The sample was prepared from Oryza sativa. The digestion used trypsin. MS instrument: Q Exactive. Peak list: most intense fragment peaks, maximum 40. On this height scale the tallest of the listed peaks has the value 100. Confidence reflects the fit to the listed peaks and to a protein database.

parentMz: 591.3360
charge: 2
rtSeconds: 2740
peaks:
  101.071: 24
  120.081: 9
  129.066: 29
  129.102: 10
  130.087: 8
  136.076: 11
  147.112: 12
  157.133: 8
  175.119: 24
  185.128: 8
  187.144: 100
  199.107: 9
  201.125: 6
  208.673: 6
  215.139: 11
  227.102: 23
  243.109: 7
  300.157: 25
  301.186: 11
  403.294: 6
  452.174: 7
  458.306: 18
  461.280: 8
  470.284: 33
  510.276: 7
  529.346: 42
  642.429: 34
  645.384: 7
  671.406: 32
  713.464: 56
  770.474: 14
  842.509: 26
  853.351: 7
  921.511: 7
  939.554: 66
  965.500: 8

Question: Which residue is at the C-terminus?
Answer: Arginine, symbol R.

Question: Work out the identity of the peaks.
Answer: [(175.119, "y1 +R"), (458.306, "y4 +ALV"), (529.346, "y5 +A"), (642.429, "y6 +L"), (713.464, "y7 +A"), (842.509, "y8 +E"), (939.554, "y9 +P"), (470.284, "y9²⁺"), (129.066, "b2 +GA"), (243.109, "b3 +N"), (461.280, "y9-H2O²⁺"), (452.174, "b5-NH3"), (101.071, "a2"), (157.133, "internal AL-CO"), (185.128, "internal AL"), (199.107, "internal PE-CO"), (227.102, "internal PE")]

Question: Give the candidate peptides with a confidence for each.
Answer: GANPEALAALVR (prob. 0.99)

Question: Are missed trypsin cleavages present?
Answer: No site was missed.

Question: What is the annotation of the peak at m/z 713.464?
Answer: Peak at m/z 713.464, assigned y7: the last 7 residues (ALAALVR), charge 1+.

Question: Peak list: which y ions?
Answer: y1, y4, y5, y6, y7, y8 and y9.

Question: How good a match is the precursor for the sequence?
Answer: The deviation from the calculated m/z of 591.3355 is +0.9 ppm.